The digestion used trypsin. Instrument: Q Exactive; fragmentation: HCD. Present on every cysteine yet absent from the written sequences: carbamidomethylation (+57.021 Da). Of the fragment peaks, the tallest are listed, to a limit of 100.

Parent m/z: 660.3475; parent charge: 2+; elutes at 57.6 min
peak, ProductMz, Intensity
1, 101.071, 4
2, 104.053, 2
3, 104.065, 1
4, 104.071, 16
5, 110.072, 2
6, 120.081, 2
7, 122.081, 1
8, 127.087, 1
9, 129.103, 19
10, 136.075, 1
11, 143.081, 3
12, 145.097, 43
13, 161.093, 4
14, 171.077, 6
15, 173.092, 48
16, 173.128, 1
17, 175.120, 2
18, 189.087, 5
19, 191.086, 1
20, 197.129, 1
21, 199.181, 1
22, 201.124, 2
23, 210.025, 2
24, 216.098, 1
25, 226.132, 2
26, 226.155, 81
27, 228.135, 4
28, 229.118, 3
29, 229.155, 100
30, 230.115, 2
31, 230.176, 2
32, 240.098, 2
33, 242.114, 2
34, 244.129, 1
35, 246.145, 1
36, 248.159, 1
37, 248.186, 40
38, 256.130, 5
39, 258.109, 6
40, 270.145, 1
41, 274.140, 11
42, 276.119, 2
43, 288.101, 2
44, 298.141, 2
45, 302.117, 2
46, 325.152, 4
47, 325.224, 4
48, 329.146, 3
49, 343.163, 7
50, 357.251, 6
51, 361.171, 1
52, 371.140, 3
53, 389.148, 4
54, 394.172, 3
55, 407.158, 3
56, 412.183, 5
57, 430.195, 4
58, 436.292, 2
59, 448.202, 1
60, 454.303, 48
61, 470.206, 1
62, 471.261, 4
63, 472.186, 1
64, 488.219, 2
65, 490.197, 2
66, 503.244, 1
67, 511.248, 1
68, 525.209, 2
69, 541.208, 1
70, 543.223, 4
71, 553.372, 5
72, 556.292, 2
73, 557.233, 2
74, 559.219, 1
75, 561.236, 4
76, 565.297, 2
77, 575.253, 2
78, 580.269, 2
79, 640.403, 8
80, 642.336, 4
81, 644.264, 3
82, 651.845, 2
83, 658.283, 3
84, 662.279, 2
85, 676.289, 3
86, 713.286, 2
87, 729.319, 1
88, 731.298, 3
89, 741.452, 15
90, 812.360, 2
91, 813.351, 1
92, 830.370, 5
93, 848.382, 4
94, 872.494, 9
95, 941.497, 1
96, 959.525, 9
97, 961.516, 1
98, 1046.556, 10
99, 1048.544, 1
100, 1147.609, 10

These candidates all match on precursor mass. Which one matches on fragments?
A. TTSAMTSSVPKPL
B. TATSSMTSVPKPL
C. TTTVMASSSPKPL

The peptide is TATSSMTSVPKPL (B).

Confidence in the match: 99%
Fragment ions: y2 = 229.155, y3 = 357.251, y4 = 454.303, y5 = 553.372, y6 = 640.403, y7 = 741.452, y8 = 872.494, y9 = 959.525, y10 = 1046.556, y11 = 1147.609, b2 = 173.092, b3 = 274.140, b4 = 361.171, b5 = 448.202, y4-H2O = 436.292, y9-H2O^2 = 471.261, y11-H2O^2 = 565.297, b3-H2O = 256.130, b4-H2O = 343.163, b5-H2O = 430.195, b6-H2O = 561.236, b7-H2O = 662.279, b9-H2O = 848.382, a2 = 145.097, a3 = 246.145, int. TS-CO = 161.093, int. TS-H2O = 171.077, int. TS = 189.087, int. VP = 197.129, int. PK = 226.155, int. TSS-H2O = 258.109, int. TSS = 276.119, int. VPK = 325.224, int. TSSM = 407.158, Imm-M = 104.053